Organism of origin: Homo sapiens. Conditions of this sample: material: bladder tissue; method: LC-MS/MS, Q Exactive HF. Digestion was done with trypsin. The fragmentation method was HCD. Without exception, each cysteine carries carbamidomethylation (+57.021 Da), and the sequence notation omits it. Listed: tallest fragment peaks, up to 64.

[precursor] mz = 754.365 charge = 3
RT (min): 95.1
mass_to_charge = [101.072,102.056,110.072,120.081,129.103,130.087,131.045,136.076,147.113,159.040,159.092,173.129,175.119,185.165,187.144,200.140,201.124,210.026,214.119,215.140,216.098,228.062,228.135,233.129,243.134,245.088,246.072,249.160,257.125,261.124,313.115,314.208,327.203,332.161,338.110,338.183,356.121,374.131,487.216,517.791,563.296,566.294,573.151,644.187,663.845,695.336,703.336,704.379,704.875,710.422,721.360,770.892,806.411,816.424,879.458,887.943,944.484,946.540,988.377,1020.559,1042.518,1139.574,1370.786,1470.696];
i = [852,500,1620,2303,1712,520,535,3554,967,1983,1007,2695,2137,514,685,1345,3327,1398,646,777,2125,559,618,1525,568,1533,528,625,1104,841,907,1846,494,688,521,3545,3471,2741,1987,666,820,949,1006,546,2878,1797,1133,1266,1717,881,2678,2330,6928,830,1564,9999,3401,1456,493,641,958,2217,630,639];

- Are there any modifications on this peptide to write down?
  Yes, specifically carbamylation on the N-terminus.

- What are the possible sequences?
  [+43.0058]-DSQLYAVDYETLTRPFSGR
How sure: near certain

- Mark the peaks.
  101.07 [immonium Q] | 102.06 [immonium E] | 120.08 [immonium F] | 131.05 [a1] | 136.08 [immonium Y] | 159.04 [b1] | 175.12 [y1] | 187.14 [internal TL-CO] | 215.14 [internal TL] | 216.10 [internal SQ] | 228.06 [b2-H2O] | 246.07 [b2] | 332.16 [internal PFS] | 356.12 [b3-H2O] | 374.13 [b3] | 487.22 [b4] | 517.79 [y9(2+)] | 563.30 [y5] | 663.85 [y11(2+)] | 721.36 [y12(2+)] | 770.89 [y13(2+)] | 806.41 [y14(2+)] | 887.94 [y15(2+)] | 944.48 [y16(2+)]

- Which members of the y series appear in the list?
  y1, y5, y9, y11, y12, y13, y14, y15 and y16.

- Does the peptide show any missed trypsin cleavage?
  Count: 0.

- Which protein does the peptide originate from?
  Small ribosomal subunit protein mS34 (MRPS34, P82930), residues 30 to 48.